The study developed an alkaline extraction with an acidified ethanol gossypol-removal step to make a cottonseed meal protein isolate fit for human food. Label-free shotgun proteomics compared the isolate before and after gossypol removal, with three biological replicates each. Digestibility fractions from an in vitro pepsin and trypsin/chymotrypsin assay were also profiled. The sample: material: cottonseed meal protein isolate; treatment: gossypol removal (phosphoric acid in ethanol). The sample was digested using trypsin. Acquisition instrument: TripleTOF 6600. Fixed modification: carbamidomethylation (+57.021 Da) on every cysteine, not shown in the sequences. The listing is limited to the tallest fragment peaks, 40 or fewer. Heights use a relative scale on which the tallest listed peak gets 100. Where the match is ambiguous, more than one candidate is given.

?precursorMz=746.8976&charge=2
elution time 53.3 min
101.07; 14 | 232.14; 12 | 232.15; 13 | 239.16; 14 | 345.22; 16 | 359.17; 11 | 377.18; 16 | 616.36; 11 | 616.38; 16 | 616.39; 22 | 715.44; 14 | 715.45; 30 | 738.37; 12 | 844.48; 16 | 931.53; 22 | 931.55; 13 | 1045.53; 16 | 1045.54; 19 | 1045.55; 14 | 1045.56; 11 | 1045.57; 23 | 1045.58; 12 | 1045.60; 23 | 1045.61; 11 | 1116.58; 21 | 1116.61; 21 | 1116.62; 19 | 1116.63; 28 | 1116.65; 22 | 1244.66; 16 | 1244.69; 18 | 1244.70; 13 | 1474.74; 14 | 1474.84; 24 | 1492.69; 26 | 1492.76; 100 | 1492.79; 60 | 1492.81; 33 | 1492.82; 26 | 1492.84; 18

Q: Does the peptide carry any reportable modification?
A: No modification to report.

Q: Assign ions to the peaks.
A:
- 232.14: y2
- 345.22: y3
- 616.38: y6
- 715.45: y7
- 844.48: y8
- 931.53: y9
- 1045.56: y10
- 1116.61: y11
- 1244.66: y12
- 377.18: b3
- 359.17: b3-H2O
- 738.37: prec-NH3(2+)
- 101.07: immonium Q

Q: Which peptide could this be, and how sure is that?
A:
1. FTQANSEVSALLGR (90%)